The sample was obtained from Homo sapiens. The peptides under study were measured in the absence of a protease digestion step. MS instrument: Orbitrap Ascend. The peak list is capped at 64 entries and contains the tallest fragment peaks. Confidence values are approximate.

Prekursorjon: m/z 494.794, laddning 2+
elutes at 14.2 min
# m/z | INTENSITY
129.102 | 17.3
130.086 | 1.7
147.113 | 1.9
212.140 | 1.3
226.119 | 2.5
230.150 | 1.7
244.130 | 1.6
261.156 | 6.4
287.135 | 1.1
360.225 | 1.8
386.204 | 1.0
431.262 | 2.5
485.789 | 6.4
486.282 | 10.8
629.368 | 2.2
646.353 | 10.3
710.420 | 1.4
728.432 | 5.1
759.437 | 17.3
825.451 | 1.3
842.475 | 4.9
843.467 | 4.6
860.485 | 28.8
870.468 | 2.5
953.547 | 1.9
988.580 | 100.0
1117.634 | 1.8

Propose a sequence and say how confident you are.
KTISQAVNK [high, 99%]

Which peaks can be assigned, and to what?
147.11 y1, 261.16 y2, 360.23 y3, 431.26 y4, 646.35 y6, 759.44 y7, 860.49 y8, 230.15 b2, 629.37 b6, 728.43 b7, 842.48 b8, 129.10 y1-18, 130.09 y1-17, 244.13 y2-17, 843.47 y8-17, 212.14 b2-18, 710.42 b7-18, 825.45 b8-17, 485.79 p-18^2+, 486.28 p-17^2+, 988.58 p, 287.14 int. SQA, 386.20 int. SQAV

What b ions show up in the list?
b2, b6, b7 and b8.

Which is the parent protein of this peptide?
Nck-associated protein 1 (NCKAP1, Q9Y2A7), residues 635 to 643.

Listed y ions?
y1, y2, y3, y4, y6, y7 and y8.

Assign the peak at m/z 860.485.
You are looking at y8 at m/z 860.485, which corresponds to the last 8 residues (TISQAVNK), charge 1+.